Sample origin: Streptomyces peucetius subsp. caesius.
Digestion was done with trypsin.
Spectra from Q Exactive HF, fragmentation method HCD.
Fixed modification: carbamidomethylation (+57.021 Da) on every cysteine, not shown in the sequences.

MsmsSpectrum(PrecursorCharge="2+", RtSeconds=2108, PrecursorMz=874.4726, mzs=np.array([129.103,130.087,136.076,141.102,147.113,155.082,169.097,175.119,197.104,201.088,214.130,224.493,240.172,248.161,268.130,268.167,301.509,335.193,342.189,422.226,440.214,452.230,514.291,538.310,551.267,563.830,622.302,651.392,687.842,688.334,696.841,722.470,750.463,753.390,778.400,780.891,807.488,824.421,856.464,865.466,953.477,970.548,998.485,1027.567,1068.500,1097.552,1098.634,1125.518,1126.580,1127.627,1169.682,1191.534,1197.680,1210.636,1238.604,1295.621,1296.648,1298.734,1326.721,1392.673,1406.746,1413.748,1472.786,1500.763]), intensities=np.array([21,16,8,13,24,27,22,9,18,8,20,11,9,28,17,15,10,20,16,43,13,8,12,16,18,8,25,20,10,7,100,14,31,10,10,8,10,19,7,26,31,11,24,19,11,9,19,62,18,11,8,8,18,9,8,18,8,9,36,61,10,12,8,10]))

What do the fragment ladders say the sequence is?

Neutral precursor mass: 1746.931 Da, from m/z 874.4726 at charge 2+.

y ladder, read from the C-terminal end, beginning with water plus a proton (19.018):
y1 147.113: +128.095 = K
y2 248.161: +101.048 = T
y3 335.193: +87.032 = S
y4 422.226: +87.033 = S
y5 551.267: +129.041 = E
y6 622.302: +71.035 = A
y ion 778.400: +156.098 = tentatively R, or G + V, order unknown
y ion 998.485: +220.085 = tentatively G + Y, order unknown
y ion 1097.552: +99.067 = V
y ion 1210.636: +113.084 = L/I
y ion 1406.746: +196.110 = tentatively P + V, order unknown
Whole peptide (MH+) minus the last y ion: 341.19 = a gap that this step does not resolve

b series (read from the N-terminus; start 1.007, a proton):
b2 214.130: +213.123 = tentatively G + R, or N + V, order unknown
b3 342.189: +128.059 = Q
b5 538.310: +196.121 = tentatively P + V, order unknown
b6 651.392: +113.082 = L/I
b7 750.463: +99.071 = V
b8 807.488: +57.025 = G
b9 970.548: +163.060 = Y
b10 1027.567: +57.019 = G
b12 1197.680: +170.113 = tentatively A + V, or G + L/I, order unknown
b13 1326.721: +129.041 = E
b14 1413.748: +87.027 = S
b15 1500.763: +87.015 = S
Taking water and the last b ion from MH+ leaves 229.16 = a gap that this step does not resolve

Given the precursor mass, the b ion at 1027.567 and the y ion at 622.302 break bonds that are 99.08 apart: V

Partial sequence: [213.123]Q[196.121]LVGYGVAESSTK. I and L are not distinguished.

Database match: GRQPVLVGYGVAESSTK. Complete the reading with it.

- GR: calculated 213.123, observed 213.123
- PV: calculated 196.121, observed 196.121
The whole peptide comes to 1746.926 Da, against 1746.931 measured.

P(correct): 0.99
Explained peaks: y1 at 147.113 | y2 at 248.161 | y3 at 335.193 | y4 at 422.226 | y5 at 551.267 | y6 at 622.302 | y8 at 778.400 | y10 at 998.485 | y11 at 1097.552 | y12 at 1210.636 | y14 at 1406.746 | b2 at 214.130 | b3 at 342.189 | b5 at 538.310 | b6 at 651.392 | b7 at 750.463 | b8 at 807.488 | b9 at 970.548 | b10 at 1027.567 | b10^2 at 514.291 | b11^2 at 563.830 | b12 at 1197.680 | b13 at 1326.721 | b14 at 1413.748 | b15 at 1500.763 | y1-18 at 129.103 | y1-17 at 130.087 | b2-17 at 197.104 | a7 at 722.470 | a12 at 1169.682 | a15 at 1472.786 | p-18^2 at 865.466 | int(AE) at 201.088 | imm(Y) at 136.076
Apparently also in the isolation window: TSPAPGIGDEATTVNYR [z=2] - y1 at 175.119 | y6 at 753.390 | y7 at 824.421 | y9 at 1068.500 | y10 at 1125.518 | y11 at 1238.604 | y12 at 1295.621 | y13 at 1392.673